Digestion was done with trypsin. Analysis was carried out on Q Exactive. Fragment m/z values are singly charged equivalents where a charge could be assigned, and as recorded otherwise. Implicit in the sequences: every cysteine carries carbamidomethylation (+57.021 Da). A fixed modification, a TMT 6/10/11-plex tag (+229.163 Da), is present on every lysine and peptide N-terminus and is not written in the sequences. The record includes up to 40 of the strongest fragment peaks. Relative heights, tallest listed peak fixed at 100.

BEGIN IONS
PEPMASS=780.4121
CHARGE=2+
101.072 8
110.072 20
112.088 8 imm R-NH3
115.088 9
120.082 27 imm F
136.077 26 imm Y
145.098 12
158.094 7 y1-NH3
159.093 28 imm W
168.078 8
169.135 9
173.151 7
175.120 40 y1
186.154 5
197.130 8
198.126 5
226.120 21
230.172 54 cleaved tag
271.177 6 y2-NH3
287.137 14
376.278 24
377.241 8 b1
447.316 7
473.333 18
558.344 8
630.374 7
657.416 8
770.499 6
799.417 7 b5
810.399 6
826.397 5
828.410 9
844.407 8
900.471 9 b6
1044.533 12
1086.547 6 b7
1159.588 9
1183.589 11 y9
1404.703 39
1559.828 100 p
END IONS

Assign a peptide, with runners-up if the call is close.
1) FSTYATWWIR	near certain